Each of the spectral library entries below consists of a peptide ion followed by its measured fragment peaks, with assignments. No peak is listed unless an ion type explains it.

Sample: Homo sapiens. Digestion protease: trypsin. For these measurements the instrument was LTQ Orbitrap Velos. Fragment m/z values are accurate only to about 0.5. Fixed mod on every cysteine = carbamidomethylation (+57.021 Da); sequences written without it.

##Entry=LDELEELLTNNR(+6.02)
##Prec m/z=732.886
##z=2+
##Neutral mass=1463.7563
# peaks
955.44 ... 100 b8
510.26 ... 93 y4
842.36 ... 88 b7
623.33 ... 64 y5
865.44 ... 41 y7
277.18 ... 38 y2-18
994.50 ... 33 y8
600.36 ... 27 b5
606.32 ... 26 y5-17
409.19 ... 25 y3
1056.50 ... 22 b9
1218.65 ... 18 y10-18
1090.49 ... 18 y9-17
493.24 ... 15 y4-17
358.19 ... 15 b3
471.34 ... 14 b4
1107.63 ... 14 y9
492.25 ... 13 y4-18
How sure: confident

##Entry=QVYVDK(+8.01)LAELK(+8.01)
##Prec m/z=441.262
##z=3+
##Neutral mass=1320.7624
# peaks
518.90 ... 100 b9-18^2
547.91 ... 79 y9^2
268.24 ... 71 y2
416.89 ... 51 y7^2
466.35 ... 48 y8^2
468.31 ... 39 y4
587.24 ... 32 b5-18
365.64 ... 30 y9^3
359.39 ... 26 y6^2
581.39 ... 24 y5
291.29 ... 16 y5^2
527.98 ... 15 b9^2
137.14 ... 11 y1-18
250.24 ... 8 y2-18
155.15 ... 5 y1
136.12 ... 5 immonium Y
211.14 ... 5 b2-17
228.17 ... 4 b2
200.19 ... 4 a2
210.17 ... 3 b2-18
837.44 ... 3 b7-17
How sure: confident

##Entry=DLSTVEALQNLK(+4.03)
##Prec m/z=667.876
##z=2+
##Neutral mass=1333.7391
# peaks
659.00 ... 100 p-18^2
819.45 ... 98 y7
1106.53 ... 83 y10
506.33 ... 38 y4
498.28 ... 36 b5-18
918.50 ... 26 y8
246.14 ... 23 y2-18
378.23 ... 23 y3
1184.61 ... 22 b11
516.24 ... 21 b5
957.39 ... 21 b9
399.23 ... 15 b4-18
1107.62 ... 14 y10 iso1
1019.58 ... 13 y9
401.25 ... 13 y7-18^2
298.26 ... 11 b3-18
201.17 ... 10 a2
1071.55 ... 9 b10
229.14 ... 9 b2
How sure: confident